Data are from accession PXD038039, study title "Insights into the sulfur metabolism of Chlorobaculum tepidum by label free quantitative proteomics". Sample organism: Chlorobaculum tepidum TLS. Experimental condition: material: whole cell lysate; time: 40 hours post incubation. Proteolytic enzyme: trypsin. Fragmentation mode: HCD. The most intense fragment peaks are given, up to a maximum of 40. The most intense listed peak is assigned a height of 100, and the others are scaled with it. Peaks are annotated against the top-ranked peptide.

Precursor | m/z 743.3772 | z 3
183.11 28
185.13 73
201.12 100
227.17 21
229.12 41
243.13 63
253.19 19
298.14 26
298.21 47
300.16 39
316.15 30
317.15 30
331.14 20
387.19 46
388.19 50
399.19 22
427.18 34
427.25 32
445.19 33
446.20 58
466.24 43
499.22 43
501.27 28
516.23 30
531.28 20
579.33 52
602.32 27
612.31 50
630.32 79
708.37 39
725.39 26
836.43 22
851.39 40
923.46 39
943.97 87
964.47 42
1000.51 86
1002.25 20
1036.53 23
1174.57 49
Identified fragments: 466.24: y4, 579.33: y5, 708.37: y6, 836.43: y7, 923.46: y8, 1036.53: y9, 943.97: y16++, 1000.51: y17++, 229.12: b2, 1174.57: b10-H2O, 201.12: a2, 298.14: internal DLS-H2O, 316.15: internal DLS
Potential peptides:
1. EVISTDRLYDLSQELFSGR, 90%
PTMs: none
Chemical formula: C97H154N26O34
Calculated monoisotopic mass: 2227.1121 Da
Mass error: -1.0 ppm
Share of listed intensity explained: 38%
Backbone bonds with an ion: 8 of 18
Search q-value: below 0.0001
Protein match: arsenite-transporting ATPase (CT1939, Q8KB52)
Protein's organism: Chlorobaculum tepidum